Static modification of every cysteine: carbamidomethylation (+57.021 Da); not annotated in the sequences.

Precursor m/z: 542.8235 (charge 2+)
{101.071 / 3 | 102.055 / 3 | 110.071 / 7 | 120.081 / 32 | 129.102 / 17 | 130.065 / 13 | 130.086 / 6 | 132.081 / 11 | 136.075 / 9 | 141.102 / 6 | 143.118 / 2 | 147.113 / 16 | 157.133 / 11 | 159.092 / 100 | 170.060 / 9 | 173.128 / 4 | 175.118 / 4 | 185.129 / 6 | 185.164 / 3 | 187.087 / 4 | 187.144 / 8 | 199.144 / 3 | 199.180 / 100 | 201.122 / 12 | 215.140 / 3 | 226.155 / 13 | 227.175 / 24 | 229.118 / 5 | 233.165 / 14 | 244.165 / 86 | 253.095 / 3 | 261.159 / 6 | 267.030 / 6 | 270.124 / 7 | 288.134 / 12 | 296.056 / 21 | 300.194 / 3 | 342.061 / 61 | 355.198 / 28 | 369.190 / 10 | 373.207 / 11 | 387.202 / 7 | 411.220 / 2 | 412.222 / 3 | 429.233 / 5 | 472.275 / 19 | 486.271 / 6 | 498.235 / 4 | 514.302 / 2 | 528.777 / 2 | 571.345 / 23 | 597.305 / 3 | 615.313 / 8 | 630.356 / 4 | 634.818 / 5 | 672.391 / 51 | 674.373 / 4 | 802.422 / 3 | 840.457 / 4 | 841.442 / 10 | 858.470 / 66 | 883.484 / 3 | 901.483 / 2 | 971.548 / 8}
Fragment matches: 147.113 y1 +K, 244.165 y2 +P, 373.207 y3 +E, 472.275 y4 +V, 571.345 y5 +V, 672.391 y6 +T, 858.470 y7 +W, 971.548 y8 +L, 227.175 b2 +LL, 514.302 b4 +WT, 129.102 y1-H2O, 130.086 y1-NH3, 226.155 y2-H2O, 355.198 y3-H2O, 840.457 y7-H2O, 841.442 y7-NH3, 199.180 a2, 173.128 internal TV-CO, 199.144 internal VV, 201.122 internal TV, 229.118 internal VE, 270.124 internal WT-H2O, 288.134 internal WT, 369.190 internal WTV-H2O, 387.202 internal WTV, 429.233 internal TVVE, 486.271 internal WTVV, 102.055 imm E, 159.092 imm W
Sequences that fit: {"LLWTVVEPK": 0.99}
Modified residues: none; Calculated mass: 1083.6328 Da; Share of listed intensity explained: 70%; Protein: Titin isoform X1 (ttn.1, A0AC58GHJ4); Order not shown by the fragments: none

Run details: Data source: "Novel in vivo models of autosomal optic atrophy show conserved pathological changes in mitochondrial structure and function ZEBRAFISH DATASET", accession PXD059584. Sample origin: Danio rerio. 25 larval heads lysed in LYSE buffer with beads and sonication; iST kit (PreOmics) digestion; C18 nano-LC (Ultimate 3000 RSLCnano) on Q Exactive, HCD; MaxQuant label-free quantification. Sample conditions: material: larval heads. Protease for the digest: trypsin. The data come from Q Exactive. Charge deconvolution was applied to those fragments whose charge was readable.